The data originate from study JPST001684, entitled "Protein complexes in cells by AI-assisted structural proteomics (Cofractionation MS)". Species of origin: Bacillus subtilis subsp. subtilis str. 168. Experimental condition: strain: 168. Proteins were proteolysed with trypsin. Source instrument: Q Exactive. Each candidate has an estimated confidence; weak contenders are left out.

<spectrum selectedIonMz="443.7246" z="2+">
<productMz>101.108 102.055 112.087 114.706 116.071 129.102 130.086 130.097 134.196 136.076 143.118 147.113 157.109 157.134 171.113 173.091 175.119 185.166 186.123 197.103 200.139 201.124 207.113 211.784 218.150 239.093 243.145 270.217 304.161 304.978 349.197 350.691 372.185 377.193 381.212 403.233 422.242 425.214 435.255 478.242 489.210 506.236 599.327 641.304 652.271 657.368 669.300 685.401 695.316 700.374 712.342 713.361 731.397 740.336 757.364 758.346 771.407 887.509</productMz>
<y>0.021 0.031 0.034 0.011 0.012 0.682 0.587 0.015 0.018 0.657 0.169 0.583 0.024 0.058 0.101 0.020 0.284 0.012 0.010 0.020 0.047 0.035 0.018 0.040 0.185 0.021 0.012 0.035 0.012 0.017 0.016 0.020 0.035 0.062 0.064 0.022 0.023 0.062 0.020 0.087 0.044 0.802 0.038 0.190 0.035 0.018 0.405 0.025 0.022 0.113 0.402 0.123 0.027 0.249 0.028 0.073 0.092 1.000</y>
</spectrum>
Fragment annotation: 101.108 imm K, 102.055 imm E, 112.087 imm R-NH3, 129.102 y1-H2O, 130.086 y1-NH3, 136.076 imm Y, 147.113 y1, 197.103 b2-NH3, 200.139 y2-H2O, 201.124 y2-NH3, 218.150 y2, 349.197 a3, 377.193 b3, 381.212 y3, 478.242 a4, 489.210 b4-NH3, 506.236 b4, 641.304 a5, 652.271 b5-NH3, 669.300 b5, 712.342 a6, 740.336 b6
Likeliest peptide: RGYEYAK
Probability correct: 98%
Chemical formula: C40H59N11O12
Theoretical neutral mass: 885.4345 Da
Precursor mass error: +0.2 ppm
Share of listed intensity explained: 67%
Bonds covered: 4 of 6
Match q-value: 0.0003
Protein's organism: Bacillus subtilis
Precursor neutral mass: 885.435 Da
Stretches of unproven order: R1-Y3